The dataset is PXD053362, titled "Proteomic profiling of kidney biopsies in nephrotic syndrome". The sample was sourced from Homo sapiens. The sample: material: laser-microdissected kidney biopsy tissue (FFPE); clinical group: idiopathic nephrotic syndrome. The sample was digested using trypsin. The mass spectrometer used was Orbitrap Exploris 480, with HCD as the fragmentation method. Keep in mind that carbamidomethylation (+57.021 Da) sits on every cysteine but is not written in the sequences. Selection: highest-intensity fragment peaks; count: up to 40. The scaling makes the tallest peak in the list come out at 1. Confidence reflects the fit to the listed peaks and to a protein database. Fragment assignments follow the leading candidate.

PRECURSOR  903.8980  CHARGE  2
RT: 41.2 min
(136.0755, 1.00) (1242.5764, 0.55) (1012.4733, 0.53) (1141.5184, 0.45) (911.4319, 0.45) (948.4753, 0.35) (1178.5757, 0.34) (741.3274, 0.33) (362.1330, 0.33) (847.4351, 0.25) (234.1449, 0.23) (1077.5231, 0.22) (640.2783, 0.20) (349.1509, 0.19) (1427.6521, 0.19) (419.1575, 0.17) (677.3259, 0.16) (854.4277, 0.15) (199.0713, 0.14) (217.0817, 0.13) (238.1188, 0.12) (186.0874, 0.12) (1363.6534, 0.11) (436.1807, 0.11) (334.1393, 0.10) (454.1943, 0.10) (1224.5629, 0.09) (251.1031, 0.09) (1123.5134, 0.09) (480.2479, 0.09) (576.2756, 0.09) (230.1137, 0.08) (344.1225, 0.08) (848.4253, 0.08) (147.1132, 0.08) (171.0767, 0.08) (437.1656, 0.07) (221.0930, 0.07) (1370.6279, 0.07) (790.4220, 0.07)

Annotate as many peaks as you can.
147.11 -> y1, 234.14 -> y2, 480.25 -> y4, 640.28 -> y5, 741.33 -> y6, 911.43 -> y8, 1012.47 -> y9, 1141.52 -> y10, 1242.58 -> y11, 1370.63 -> y12, 1427.65 -> y13, 217.08 -> b2, 437.17 -> b4, 677.33 -> y6-CH4SO, 847.44 -> y8-CH4SO, 948.48 -> y9-CH4SO, 1077.52 -> y10-CH4SO, 1123.51 -> y10-H2O, 1178.58 -> y11-CH4SO, 1224.56 -> y11-H2O, 1363.65 -> y13-CH4SO, 199.07 -> b2-H2O, 362.13 -> b3-H2O, 419.16 -> b4-H2O, 186.09 -> int GQ, 221.09 -> int YG, 230.11 -> int QT, 251.10 -> int SY, 349.15 -> int YGQ, 436.18 -> int SYGQ, 136.08 -> imm Y

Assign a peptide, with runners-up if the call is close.
ESYGQTETGLTCM(ox)VSK, 99%

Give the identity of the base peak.
The peak at m/z 136.0755 is assigned to imm Y, which represents the immonium ion of tyrosine.

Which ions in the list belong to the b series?
b2 and b4.

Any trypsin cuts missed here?
None were missed.

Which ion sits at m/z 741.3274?
You are looking at y6 at m/z 741.3274, which corresponds to the last 6 residues (TCMVSK), charge 1+.